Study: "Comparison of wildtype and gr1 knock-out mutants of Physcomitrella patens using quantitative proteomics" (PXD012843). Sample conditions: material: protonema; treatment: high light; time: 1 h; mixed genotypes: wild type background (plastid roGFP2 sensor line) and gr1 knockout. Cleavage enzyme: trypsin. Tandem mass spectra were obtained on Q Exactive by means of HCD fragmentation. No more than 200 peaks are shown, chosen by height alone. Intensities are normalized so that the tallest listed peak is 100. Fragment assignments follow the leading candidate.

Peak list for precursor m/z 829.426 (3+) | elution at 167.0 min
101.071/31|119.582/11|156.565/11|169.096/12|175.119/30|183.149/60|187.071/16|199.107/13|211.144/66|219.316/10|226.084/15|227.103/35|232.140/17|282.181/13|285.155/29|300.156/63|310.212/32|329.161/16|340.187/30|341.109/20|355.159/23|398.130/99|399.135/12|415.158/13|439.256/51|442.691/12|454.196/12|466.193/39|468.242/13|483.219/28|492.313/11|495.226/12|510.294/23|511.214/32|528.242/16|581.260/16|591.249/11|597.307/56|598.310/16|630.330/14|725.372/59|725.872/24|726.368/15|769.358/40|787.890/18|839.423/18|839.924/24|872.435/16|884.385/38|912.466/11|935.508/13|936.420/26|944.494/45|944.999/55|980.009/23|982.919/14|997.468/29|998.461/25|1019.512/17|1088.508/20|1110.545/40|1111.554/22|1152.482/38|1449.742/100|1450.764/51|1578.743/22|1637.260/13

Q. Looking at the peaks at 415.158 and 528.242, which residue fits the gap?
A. The observed gap, 113.084, agrees with the residue mass of leucine or isoleucine (L/I), 113.084.

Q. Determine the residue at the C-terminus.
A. It is arginine (R).

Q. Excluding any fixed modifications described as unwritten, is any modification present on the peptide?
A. None.

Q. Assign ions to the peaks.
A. 101.07 -> a1 | 169.10 -> internal AP | 175.12 -> y1 | 183.15 -> internal PI-CO | 199.11 -> internal EP-CO | 211.14 -> internal PI | 226.08 -> b2-H2O | 227.10 -> internal EP | 282.18 -> internal LAP | 285.16 -> internal NGL | 310.21 -> internal PIV | 340.19 -> internal PEI | 341.11 -> b3-NH3 | 398.13 -> b4-NH3 | 399.14 -> b4-NH3 iso1 | 415.16 -> b4 | 439.26 -> internal PIVE | 442.69 -> y8²⁺ | 511.21 -> b5-NH3 | 528.24 -> b5 | 581.26 -> b6-H2O | 597.31 -> y5 | 598.31 -> y5 iso1 | 725.37 -> y13²⁺ | 725.87 -> y13²⁺ iso1 | 726.37 -> y13²⁺ iso2 | 769.36 -> y7 | 839.42 -> y15²⁺ | 839.92 -> y15²⁺ iso1 | 884.39 -> y8 | 944.49 -> y17²⁺ | 945.00 -> y17²⁺ iso1 | 980.01 -> y18²⁺ | 997.47 -> y9 | 1019.51 -> b10-H2O | 1110.55 -> y10 | 1111.55 -> y10 iso1 | 1449.74 -> y13

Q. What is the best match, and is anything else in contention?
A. QDNGLAPIVEPEILLDGDHGIDR
Chance of being right: 99%

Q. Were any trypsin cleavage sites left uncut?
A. Zero.

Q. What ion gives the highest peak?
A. That peak, m/z 1449.742, is y13: the last 13 residues (PEILLDGDHGIDR), charge 1+.

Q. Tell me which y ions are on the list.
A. y1, y5, y7, y8, y9, y10, y13, y15, y17 and y18.

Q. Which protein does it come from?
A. Fructose-bisphosphate aldolase (LOC112274252, A0A2K1IRE6), residues 211 to 233.